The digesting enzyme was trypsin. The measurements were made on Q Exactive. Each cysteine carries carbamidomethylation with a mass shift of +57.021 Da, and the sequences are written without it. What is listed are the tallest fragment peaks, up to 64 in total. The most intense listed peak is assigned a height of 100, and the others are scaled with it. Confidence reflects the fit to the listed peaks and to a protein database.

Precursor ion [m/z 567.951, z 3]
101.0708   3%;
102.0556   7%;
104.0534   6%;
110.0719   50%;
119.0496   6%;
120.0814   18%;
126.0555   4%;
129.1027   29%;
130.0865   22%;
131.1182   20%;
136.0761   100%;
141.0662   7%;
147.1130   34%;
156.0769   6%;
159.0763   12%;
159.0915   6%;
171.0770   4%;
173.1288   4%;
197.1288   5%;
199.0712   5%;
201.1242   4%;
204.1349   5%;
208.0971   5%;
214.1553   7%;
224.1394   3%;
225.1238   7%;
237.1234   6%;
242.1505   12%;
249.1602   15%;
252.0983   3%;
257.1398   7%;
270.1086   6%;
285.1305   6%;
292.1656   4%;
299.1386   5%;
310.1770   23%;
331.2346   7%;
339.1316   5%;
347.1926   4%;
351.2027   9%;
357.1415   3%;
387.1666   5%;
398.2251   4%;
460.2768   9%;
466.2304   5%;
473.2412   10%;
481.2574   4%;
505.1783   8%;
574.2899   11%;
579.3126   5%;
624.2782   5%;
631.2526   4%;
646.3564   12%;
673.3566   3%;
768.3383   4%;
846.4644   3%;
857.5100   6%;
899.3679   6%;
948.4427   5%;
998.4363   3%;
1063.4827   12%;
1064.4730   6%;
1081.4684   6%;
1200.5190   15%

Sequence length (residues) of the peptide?
Number of residues: 14.

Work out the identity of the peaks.
y1 at 147.1130, y2 at 310.1770, y3 at 473.2412, y3²⁺ at 237.1234, y4 at 574.2899, y5 at 673.3566, y8 at 948.4427, y9 at 1063.4827, b2 at 242.1505, y1-H2O at 129.1027, y1-NH3 at 130.0865, y2-H2O at 292.1656, b2-H2O at 224.1394, b2-NH3 at 225.1238, a2 at 214.1553, int VT-CO at 173.1288, int VT at 201.1242, Imm-Q at 101.0708, Imm-M at 104.0534, Imm-H at 110.0719, Imm-F at 120.0814, Imm-Y at 136.0761

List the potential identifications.
1. IQLFHDSGMVTYYK	99%

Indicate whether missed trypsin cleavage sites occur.
No missed cleavages.

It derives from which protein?
Copper resistance protein NlpE (FUT82_04505, A0AAE6IS49, Treponema phagedenis), residues 95 to 108; the same sequence is also encoded elsewhere (other genes: 1).